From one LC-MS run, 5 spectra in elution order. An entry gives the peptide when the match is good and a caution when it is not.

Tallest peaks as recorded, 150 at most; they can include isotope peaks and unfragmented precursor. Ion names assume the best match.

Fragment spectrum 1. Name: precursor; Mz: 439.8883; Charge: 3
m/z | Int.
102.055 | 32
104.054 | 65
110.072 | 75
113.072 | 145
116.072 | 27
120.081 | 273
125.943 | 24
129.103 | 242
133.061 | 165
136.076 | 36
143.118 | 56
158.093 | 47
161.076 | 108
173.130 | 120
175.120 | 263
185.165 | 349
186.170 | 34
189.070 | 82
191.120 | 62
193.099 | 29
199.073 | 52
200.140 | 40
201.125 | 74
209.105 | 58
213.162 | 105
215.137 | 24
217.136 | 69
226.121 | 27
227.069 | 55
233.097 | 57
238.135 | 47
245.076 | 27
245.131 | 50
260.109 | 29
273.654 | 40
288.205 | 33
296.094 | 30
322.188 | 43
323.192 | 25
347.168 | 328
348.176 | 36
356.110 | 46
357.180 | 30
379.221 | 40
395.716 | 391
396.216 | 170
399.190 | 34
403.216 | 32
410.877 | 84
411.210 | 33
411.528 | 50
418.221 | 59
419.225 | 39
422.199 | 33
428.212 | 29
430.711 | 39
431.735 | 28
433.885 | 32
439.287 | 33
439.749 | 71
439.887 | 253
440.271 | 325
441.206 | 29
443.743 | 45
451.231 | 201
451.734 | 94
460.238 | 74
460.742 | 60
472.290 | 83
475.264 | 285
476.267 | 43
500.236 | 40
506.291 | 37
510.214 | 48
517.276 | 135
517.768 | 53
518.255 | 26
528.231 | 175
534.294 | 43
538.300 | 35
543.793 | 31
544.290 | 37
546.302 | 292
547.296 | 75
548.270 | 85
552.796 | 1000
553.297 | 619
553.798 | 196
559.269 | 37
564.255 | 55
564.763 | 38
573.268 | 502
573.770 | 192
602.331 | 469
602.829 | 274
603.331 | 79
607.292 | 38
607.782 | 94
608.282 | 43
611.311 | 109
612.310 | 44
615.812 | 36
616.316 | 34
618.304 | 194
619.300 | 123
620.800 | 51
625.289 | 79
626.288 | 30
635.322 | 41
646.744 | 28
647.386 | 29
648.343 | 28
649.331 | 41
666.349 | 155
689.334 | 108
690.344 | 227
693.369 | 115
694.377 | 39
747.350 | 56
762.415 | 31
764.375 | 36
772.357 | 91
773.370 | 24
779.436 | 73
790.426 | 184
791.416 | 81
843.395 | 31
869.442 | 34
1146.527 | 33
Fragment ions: 175.120 -> y1 +R, 347.168 -> y3 +GD, 475.264 -> y4 +K, 238.135 -> y4^2, 546.302 -> y5 +A, 273.654 -> y5^2, 693.369 -> y6 +F, 790.426 -> y7 +P, 395.716 -> y7^2, 460.238 -> y8^2 +E, 559.269 -> y10^2 +T(-h2o)D, 615.812 -> y11^2 +L, 410.877 -> y11^3, 201.125 -> b2 +SL, 399.190 -> b4 +T(-h2o)D, 528.231 -> b5 +E, 625.289 -> b6 +P, 772.357 -> b7 +F, 843.395 -> b8 +A, 158.093 -> y1-NH3, 451.231 -> y8-H2O^2, 607.292 -> y11-NH3^2, 510.214 -> b5-H2O, 173.130 -> a2, 500.236 -> a5, 433.885 -> precursor-H2O^3, 439.887 -> precursor^3, 616.316 -> internal PFAKGD, 102.055 -> imm(E), 120.081 -> imm(F), 396.216 -> y7^2 isotope, 411.210 -> y11^3 isotope, 451.734 -> y8-H2O^2 isotope, 460.742 -> y8^2 isotope, 476.267 -> y4 isotope, 626.288 -> b6 isotope, 694.377 -> y6 isotope
Interpretation: SLT(-h2o)DEPFAKGDR
P(correct): 0.40
Close rivals: SLTD(-h2o)EPFAKGDR (0.25); SLTDE(-h2o)PFAKGDR (0.25)
Localization is not certain.
Organism: Nitratidesulfovibrio vulgaris; Observed mass: 1316.643 Da

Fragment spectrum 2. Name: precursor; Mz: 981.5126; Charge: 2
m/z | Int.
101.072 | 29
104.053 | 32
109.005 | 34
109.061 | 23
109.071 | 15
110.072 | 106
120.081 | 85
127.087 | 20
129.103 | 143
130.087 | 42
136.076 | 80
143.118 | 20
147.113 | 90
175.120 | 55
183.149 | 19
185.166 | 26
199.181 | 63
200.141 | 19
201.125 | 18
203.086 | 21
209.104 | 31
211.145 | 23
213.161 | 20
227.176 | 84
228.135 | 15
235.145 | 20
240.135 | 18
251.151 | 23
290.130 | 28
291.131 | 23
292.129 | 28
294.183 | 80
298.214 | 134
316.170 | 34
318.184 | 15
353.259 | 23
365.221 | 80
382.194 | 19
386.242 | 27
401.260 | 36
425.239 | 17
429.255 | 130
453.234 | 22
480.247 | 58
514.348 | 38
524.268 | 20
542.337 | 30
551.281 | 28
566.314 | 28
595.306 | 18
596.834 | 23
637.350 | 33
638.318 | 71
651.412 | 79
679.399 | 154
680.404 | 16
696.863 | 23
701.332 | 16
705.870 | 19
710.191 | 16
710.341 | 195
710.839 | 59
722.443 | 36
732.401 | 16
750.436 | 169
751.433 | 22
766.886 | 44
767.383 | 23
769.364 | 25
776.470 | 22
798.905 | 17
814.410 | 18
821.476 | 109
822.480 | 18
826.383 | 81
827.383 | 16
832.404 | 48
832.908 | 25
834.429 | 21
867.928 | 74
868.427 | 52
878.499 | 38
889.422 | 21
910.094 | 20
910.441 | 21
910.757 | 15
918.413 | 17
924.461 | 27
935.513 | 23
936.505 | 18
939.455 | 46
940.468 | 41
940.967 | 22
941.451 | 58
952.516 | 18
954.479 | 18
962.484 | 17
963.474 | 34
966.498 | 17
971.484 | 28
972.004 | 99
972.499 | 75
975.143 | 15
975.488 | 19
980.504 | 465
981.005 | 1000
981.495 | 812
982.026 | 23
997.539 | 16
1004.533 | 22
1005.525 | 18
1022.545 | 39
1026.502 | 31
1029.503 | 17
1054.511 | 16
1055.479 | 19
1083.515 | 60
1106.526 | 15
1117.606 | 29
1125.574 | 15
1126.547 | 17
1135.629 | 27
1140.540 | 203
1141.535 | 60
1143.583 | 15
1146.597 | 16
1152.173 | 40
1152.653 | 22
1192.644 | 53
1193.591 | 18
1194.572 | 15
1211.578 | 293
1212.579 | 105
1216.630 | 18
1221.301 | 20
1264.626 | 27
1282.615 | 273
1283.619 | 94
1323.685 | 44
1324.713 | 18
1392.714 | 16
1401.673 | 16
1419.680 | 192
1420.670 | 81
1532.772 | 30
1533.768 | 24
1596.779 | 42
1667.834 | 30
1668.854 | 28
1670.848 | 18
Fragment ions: 147.113 -> y1 +K, 294.183 -> y2 +F, 365.221 -> y3 +A, 480.247 -> y4 +D, 551.281 -> y5 +A, 638.318 -> y6 +S, 769.364 -> y7 +M, 826.383 -> y8 +G, 939.455 -> y9 +L, 1026.502 -> y10 +S, 1083.515 -> y11 +G, 1140.540 -> y12 +G, 1211.578 -> y13 +A, 1282.615 -> y14 +A, 1419.680 -> y15 +H, 710.341 -> y15^2, 1532.772 -> y16 +L, 766.886 -> y16^2, 832.404 -> y17^2 +M, 867.928 -> y18^2 +A, 924.461 -> y19^2 +L, 227.176 -> b2 +LL, 298.214 -> b3 +A, 429.255 -> b4 +M, 542.337 -> b5 +L, 679.399 -> b6 +H, 750.436 -> b7 +A, 821.476 -> b8 +A, 878.499 -> b9 +G, 935.513 -> b10 +G, 1022.545 -> b11 +S, 1135.629 -> b12 +L, 1192.644 -> b13 +G, 596.834 -> b13^2, 1323.685 -> b14 +M, 705.870 -> b15^2 +S, 1596.779 -> b17 +AD, 798.905 -> b17^2, 1667.834 -> b18 +A, 834.429 -> b18^2, 129.103 -> y1-H2O, 130.087 -> y1-NH3, 1193.591 -> y13-H2O, 1194.572 -> y13-NH3, 1264.626 -> y14-H2O, 1401.673 -> y15-H2O, 701.332 -> y15-H2O^2, 1004.533 -> b11-H2O, 1117.606 -> b12-H2O, 1392.714 -> b15-H2O, 696.863 -> b15-H2O^2, 199.181 -> a2, 401.260 -> a4, 514.348 -> a5, 722.443 -> a7, 972.004 -> precursor-H2O^2, 981.005 -> precursor^2, 201.125 -> internal SL, 203.086 -> internal AM, 209.104 -> internal HA, 251.151 -> internal LH, 316.170 -> internal LAM, 382.194 -> internal MLH, 104.053 -> imm(M), 110.072 -> imm(H), 120.081 -> imm(F), 680.404 -> b6 isotope, 710.839 -> y15^2 isotope, 751.433 -> b7 isotope, 767.383 -> y16^2 isotope, 822.480 -> b8 isotope, 827.383 -> y8 isotope, 832.908 -> y17^2 isotope, 868.427 -> y18^2 isotope, 972.499 -> precursor-H2O^2 isotope, 1141.535 -> y12 isotope, 1212.579 -> y13 isotope, 1283.619 -> y14 isotope, 1533.768 -> y16 isotope
Interpretation: LLAMLHAAGGSLGMSADAFK as its M+1 isotope
P(correct): 0.99
Mods: none; Backbone bonds with an ion: 19 of 19; Organism: Nitratidesulfovibrio vulgaris; Observed mass: 1961.011 Da (M+1 peak); Order not fixed by the main ion series: none

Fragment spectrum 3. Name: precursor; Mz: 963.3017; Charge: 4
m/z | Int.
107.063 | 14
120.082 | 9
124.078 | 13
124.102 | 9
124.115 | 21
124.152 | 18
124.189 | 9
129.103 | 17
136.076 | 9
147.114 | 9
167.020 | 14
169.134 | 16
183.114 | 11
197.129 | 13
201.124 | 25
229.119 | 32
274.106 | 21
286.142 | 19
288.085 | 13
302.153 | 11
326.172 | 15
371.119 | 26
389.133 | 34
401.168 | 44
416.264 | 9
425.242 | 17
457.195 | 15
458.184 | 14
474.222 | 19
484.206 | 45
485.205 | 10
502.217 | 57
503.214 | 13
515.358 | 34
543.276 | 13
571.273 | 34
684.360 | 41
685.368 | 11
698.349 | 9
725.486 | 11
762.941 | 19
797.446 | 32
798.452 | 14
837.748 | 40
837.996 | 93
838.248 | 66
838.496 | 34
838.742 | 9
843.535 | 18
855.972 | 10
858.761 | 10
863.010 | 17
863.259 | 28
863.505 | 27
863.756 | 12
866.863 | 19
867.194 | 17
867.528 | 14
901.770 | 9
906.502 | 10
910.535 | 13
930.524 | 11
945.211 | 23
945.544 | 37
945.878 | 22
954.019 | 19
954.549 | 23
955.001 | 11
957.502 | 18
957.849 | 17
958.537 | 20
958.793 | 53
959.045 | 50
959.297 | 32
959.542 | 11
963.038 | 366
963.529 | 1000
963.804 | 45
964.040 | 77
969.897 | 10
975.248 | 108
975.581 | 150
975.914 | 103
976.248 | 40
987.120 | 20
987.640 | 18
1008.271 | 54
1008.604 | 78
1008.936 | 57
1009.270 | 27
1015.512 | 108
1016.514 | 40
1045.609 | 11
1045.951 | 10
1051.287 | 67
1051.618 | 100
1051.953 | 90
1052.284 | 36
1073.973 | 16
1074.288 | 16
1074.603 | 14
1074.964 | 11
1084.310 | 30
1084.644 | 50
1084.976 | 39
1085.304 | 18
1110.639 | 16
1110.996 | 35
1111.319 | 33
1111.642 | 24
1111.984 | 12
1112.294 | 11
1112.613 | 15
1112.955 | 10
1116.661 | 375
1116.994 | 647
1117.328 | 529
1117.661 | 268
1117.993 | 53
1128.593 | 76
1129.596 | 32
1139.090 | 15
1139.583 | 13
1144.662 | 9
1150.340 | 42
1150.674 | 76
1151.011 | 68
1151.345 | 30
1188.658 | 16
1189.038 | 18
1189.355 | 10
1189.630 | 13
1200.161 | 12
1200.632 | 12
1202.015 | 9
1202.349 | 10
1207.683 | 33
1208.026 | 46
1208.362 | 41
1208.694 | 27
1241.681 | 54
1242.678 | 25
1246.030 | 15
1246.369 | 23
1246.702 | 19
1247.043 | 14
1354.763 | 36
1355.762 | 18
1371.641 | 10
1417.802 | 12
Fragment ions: 147.114 -> y1 +K, 515.358 -> y5, 987.120 -> y18^2, 866.863 -> y24^3, 975.248 -> y27^3 +PLD, 1008.271 -> y28^3 +V, 1051.287 -> y29^3 +E, 1084.310 -> y30^3 +V, 1116.661 -> y31^3 +P, 1150.340 -> y32^3 +T, 1207.683 -> y34^3 +GD, 1246.030 -> y35^3 +D, 229.119 -> b2 +LD, 286.142 -> b3 +G, 401.168 -> b4 +D, 502.217 -> b5 +T, 698.349 -> b7 +PV, 1112.294 -> b31^3, 1202.015 -> b34^3 +GVI, 129.103 -> y1-H2O, 484.206 -> b5-H2O, 201.124 -> a2, 474.222 -> a5, 958.537 -> precursor-H2O^4, 958.793 -> precursor-NH3^4, 169.134 -> internal PV-CO, 197.129 -> internal PV, 274.106 -> internal GDT, 288.085 -> internal DGD, 326.172 -> internal PVE, 389.133 -> internal DGDT, 425.242 -> internal PVEV, 485.205 -> b5-H2O isotope, 867.194 -> y24^3 isotope, 867.528 -> y24^3 2nd isotope, 959.045 -> precursor-NH3^4 isotope, 959.297 -> precursor-NH3^4 2nd isotope, 959.542 -> precursor-NH3^4 3rd isotope, 975.581 -> y27^3 isotope, 975.914 -> y27^3 2nd isotope, 976.248 -> y27^3 3rd isotope, 1008.604 -> y28^3 isotope, 1008.936 -> y28^3 2nd isotope, 1009.270 -> y28^3 3rd isotope, 1051.618 -> y29^3 isotope, 1051.953 -> y29^3 2nd isotope, 1052.284 -> y29^3 3rd isotope, 1084.644 -> y30^3 isotope, 1084.976 -> y30^3 2nd isotope, 1085.304 -> y30^3 3rd isotope, 1116.994 -> y31^3 isotope, 1117.328 -> y31^3 2nd isotope, 1117.661 -> y31^3 3rd isotope, 1150.674 -> y32^3 isotope, 1151.011 -> y32^3 2nd isotope, 1151.345 -> y32^3 3rd isotope, 1202.349 -> b34^3 isotope, 1208.026 -> y34^3 isotope, 1208.362 -> y34^3 2nd isotope, 1208.694 -> y34^3 3rd isotope, 1246.369 -> y35^3 isotope, 1246.702 -> y35^3 2nd isotope, 1247.043 -> y35^3 3rd isotope
Interpretation: LDGDTPVEVPLDTVRPGDLLLVRPGERIPVDGVIVK as its M+1 isotope
P(correct): 0.90
Mods: none; Backbone bonds with an ion: 14 of 35; Organism: Nitratidesulfovibrio vulgaris; Observed mass: 3849.178 Da (M+1 peak); Order not fixed by the main ion series: P10-D12, T13-D18, L19-D31, G32-I34

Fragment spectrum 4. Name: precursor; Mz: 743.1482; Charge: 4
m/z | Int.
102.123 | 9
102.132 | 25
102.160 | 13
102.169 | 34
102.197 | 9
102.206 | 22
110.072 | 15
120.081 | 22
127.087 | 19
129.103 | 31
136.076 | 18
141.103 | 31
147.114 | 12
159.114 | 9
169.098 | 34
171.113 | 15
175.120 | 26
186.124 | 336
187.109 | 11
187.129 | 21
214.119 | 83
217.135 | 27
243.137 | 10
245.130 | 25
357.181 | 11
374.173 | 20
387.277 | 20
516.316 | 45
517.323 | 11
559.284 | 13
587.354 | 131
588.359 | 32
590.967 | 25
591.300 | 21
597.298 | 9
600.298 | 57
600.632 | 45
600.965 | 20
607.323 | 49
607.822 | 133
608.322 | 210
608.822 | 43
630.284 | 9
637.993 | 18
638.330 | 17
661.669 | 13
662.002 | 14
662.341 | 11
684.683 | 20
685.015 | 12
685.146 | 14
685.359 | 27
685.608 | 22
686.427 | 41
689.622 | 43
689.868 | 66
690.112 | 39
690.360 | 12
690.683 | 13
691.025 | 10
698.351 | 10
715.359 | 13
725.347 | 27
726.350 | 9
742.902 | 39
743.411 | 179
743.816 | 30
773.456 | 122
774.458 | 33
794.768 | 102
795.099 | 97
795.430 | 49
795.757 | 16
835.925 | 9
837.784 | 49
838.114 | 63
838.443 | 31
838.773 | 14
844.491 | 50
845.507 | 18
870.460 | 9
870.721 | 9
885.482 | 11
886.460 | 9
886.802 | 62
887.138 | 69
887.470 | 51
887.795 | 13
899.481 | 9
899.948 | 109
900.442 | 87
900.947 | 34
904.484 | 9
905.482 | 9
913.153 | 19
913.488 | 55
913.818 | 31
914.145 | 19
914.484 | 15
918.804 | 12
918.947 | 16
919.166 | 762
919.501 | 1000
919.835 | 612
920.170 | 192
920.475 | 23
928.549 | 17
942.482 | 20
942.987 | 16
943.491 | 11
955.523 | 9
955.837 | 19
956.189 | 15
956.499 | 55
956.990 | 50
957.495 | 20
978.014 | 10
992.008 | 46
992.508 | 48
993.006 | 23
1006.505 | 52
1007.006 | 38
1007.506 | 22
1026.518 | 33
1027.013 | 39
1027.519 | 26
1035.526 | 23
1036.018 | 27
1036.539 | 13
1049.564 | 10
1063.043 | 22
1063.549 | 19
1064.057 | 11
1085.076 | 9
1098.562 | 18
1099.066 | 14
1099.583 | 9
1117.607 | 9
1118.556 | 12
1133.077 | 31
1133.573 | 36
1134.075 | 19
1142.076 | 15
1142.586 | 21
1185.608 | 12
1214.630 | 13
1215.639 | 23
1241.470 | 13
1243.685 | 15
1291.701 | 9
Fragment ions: 175.120 -> y1 +R, 387.277 -> y3 +VL, 516.316 -> y4 +E, 587.354 -> y5 +A, 686.427 -> y6 +V, 773.456 -> y7 +S, 844.491 -> y8 +A, 794.768 -> y22^3, 837.784 -> y23^3 +E, 886.802 -> y24^3 +F, 919.166 -> y25^3 +P, 689.622 -> y25^4, 214.119 -> b2 +NV, 1026.518 -> b9, 942.482 -> b17^2, 1006.505 -> b18^2 +Q, 1063.043 -> b19^2 +L, 1098.562 -> b20^2 +A, 1142.076 -> b21^2 +S, 1133.077 -> b21-H2O^2, 186.124 -> a2, 742.902 -> precursor^4, 159.114 -> internal SV-CO, 169.098 -> internal SV-H2O, 171.113 -> internal VA, 187.109 -> internal SV, 217.135 -> internal PF-CO, 245.130 -> internal PF, 374.173 -> internal PFE, 120.081 -> imm(F), 187.129 -> a2 isotope, 517.323 -> y4 isotope, 588.359 -> y5 isotope, 689.868 -> y25^4 isotope, 690.112 -> y25^4 2nd isotope, 690.360 -> y25^4 3rd isotope, 774.458 -> y7 isotope, 795.099 -> y22^3 isotope, 795.430 -> y22^3 2nd isotope, 795.757 -> y22^3 3rd isotope, 838.114 -> y23^3 isotope, 838.443 -> y23^3 2nd isotope, 838.773 -> y23^3 3rd isotope, 887.138 -> y24^3 isotope, 887.470 -> y24^3 2nd isotope, 919.501 -> y25^3 isotope, 919.835 -> y25^3 2nd isotope, 920.170 -> y25^3 3rd isotope, 942.987 -> b17^2 isotope, 943.491 -> b17^2 2nd isotope, 1007.006 -> b18^2 isotope, 1007.506 -> b18^2 2nd isotope, 1027.519 -> b9 isotope, 1063.549 -> b19^2 isotope, 1064.057 -> b19^2 2nd isotope, 1099.066 -> b20^2 isotope, 1133.573 -> b21-H2O^2 isotope, 1134.075 -> b21-H2O^2 2nd isotope, 1142.586 -> b21^2 isotope
Interpretation: NVPFEPGRETLSERAEAQLASVAEVLR as its M+1 isotope
P(correct): 0.99
Mods: none; Backbone bonds with an ion: 14 of 26; Organism: Nitratidesulfovibrio vulgaris; Observed mass: 2968.564 Da (M+1 peak); Order not fixed by the main ion series: N1-V2, P6-E9, T10-A17, V25-L26

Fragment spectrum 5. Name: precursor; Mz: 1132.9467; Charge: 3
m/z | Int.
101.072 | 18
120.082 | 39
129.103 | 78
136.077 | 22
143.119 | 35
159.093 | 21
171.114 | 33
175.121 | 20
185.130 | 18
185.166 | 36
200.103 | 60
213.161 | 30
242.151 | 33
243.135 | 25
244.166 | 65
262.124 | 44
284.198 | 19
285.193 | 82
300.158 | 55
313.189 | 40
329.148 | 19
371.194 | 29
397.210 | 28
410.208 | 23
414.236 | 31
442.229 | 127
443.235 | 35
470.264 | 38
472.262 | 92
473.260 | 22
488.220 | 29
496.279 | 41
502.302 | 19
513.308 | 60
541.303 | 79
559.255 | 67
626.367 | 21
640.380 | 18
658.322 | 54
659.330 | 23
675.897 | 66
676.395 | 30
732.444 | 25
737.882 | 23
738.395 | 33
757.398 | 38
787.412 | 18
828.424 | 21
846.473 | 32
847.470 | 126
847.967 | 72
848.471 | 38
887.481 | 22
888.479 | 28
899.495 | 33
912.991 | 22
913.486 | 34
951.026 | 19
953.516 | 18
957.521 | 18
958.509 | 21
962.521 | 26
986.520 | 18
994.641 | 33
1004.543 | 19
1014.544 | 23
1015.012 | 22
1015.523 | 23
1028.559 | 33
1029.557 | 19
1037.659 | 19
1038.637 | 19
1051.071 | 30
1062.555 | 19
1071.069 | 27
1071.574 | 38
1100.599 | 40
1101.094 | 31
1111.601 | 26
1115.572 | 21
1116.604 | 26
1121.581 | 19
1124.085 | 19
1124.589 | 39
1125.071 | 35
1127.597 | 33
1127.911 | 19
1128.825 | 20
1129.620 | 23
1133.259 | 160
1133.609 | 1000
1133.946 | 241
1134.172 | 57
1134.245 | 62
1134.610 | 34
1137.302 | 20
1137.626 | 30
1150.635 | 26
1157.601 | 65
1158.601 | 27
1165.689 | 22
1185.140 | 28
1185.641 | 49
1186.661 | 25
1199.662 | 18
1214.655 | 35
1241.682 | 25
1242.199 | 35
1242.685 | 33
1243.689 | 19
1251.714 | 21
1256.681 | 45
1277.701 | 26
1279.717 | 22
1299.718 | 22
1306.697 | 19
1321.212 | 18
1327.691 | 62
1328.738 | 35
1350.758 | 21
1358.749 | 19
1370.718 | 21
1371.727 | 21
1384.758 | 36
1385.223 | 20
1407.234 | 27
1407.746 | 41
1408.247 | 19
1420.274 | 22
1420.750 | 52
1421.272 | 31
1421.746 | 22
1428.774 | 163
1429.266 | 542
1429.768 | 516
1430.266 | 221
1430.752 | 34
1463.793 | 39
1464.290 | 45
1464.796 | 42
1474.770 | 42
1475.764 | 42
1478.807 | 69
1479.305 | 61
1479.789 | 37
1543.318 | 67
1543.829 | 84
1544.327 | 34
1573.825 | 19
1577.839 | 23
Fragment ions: 244.166 -> y2 +PK, 213.161 -> b2 +VL, 284.198 -> b3 +A, 1037.659 -> b11, 1165.689 -> b12 +Q, 640.380 -> b13^2 +N, 675.897 -> b14^2 +A, 732.444 -> b15^2 +I, 847.470 -> b17^2 +DD, 912.991 -> b18^2 +M, 962.521 -> b19^2 +V, 1185.641 -> b23^2, 1407.234 -> b27^2, 1463.793 -> b28^2 +I, 129.103 -> y1-H2O, 1014.544 -> y18-H2O^2, 1015.012 -> y18-NH3^2, 953.516 -> b19-H2O^2, 1062.555 -> b21-H2O^2, 185.166 -> a2, 101.072 -> imm(Q), 120.082 -> imm(F), 676.395 -> b14^2 isotope, 847.967 -> b17^2 isotope, 848.471 -> b17^2 2nd isotope, 913.486 -> b18^2 isotope, 1407.746 -> b27^2 isotope, 1408.247 -> b27^2 2nd isotope, 1464.290 -> b28^2 isotope, 1464.796 -> b28^2 2nd isotope
Interpretation: VLAGTGALRVVQNAIDDMVFAVEEGKEIP(ox)LPK as its M+1 isotope
P(correct): 0.45
Close rivals: VLAGTGALRVVQNAIDDMVFAVEEGKEIPLP(ox)K as its M+1 isotope (0.20); anything else (0.35)
Localization is not certain.
Observed mass: 3395.818 Da (M+1 peak)

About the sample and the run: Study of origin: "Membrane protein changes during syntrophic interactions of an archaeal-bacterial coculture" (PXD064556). Organisms in this study: Nitratidesulfovibrio vulgaris str. Hildenborough and Methanococcus maripaludis S2. Conditions of this sample: material: whole cells; medium: CCMA medium, anaerobic, 37 °C; time: stationary phase. Proteolytic enzyme: trypsin. Peptides were fragmented with HCD and the spectra were recorded on Orbitrap Exploris 480.